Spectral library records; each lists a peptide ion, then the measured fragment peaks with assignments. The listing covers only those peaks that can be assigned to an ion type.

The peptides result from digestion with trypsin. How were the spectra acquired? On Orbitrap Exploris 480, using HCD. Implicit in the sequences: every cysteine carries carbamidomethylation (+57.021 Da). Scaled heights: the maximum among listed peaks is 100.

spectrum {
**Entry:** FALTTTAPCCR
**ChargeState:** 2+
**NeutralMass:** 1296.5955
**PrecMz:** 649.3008
# mz	rel. int. %	annotation
120.080	96	imm. F
133.042	12	imm. C(cam)
157.132	20	internal AL-CO
169.096	9	internal AP
173.091	9	internal TA
175.118	36	y1
185.091	14	internal TT-H2O
185.127	15	internal AL
187.143	14	internal LT-CO
191.117	63	a2
197.128	13	internal LT-H2O
203.100	20	internal TT
215.138	21	internal LT
219.111	100	b2
332.197	10	b3
575.199	24	y4-NH3
592.228	89	y4
617.323	14	b6-H2O
663.266	48	y5
688.357	8	b7-H2O
764.311	64	y6
865.359	83	y7
966.406	96	y8
1079.490	30	y9
1150.525	8	y10
}
Conf.: probable

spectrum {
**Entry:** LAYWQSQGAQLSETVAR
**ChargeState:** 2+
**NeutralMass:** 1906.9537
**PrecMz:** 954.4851
# mz	rel. int. %	annotation
136.075	92	imm. Y
159.091	43	imm. W
175.118	56	y1
185.128	24	b2
313.187	24	internal AQL
348.191	25	b3
775.424	21	y7
903.484	26	y8
974.514	16	y9
1031.545	69	y10
1159.599	30	y11
1246.628	100	b11
1316.632	17	b12-NH3
1317.637	22	b12-NH3 isotope
1357.676	20	y13-NH3
1374.686	53	y13
}
Conf.: confident

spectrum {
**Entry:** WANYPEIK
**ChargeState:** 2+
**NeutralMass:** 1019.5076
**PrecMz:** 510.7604
# mz	rel. int. %	annotation
129.101	56	y1-H2O
130.085	14	y1-NH3
136.075	31	imm. Y
147.112	30	y1
159.091	100	imm. W
230.128	12	a2
260.195	14	y2
486.290	28	y4
649.354	6	y5
763.388	10	y6
834.429	15	y7
}
Conf.: confident